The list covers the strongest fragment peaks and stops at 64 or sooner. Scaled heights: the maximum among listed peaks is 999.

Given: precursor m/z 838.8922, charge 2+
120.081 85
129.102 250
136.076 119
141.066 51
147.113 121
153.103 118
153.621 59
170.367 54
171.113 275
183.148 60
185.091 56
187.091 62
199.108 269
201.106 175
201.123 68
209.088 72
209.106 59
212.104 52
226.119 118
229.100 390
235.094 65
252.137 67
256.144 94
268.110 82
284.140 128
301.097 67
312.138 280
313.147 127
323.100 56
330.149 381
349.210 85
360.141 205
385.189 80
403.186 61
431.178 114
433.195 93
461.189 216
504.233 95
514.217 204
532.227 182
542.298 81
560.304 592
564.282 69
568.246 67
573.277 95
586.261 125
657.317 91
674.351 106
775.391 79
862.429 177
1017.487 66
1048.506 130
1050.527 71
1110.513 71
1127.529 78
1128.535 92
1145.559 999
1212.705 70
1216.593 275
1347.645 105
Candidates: {"TPMMAPWSTNPNTTK": "high"}
Matched intensity: 76%
Backbone bonds with an ion: 11 of 14
Observed mass: 1675.770 Da
Order taken from the database: T1-P2, P11-N12
Marked peaks: [(129.102, "y1-H2O"), (147.113, "y1"), (171.113, "a2"), (199.108, "b2"), (201.106, "int PM-CO"), (212.104, "int NP"), (229.100, "int PM"), (256.144, "int PW-CO"), (284.140, "int PW"), (312.138, "b3-H2O"), (330.149, "b3"), (349.210, "y3"), (360.141, "int PMM"), (431.178, "int PMMA"), (433.195, "a4"), (461.189, "b4"), (504.233, "a5"), (514.217, "b5-H2O"), (532.227, "b5"), (542.298, "y5-H2O"), (560.304, "y5"), (564.282, "y10-H2O^2"), (586.261, "int PWSTN"), (657.317, "y6-NH3"), (674.351, "y6"), (775.391, "y7"), (862.429, "y8"), (1048.506, "y9"), (1128.535, "y10-NH3"), (1145.559, "y10"), (1216.593, "y11"), (1347.645, "y12")]

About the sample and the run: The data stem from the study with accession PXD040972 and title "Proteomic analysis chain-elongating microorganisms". The sample: organism: Clostridium kluyveri-dominated enrichment culture; material: cell pellet; medium: mineral medium. The digest was prepared with trypsin. Fragmentation was carried out by HCD, with Q Exactive as the instrument.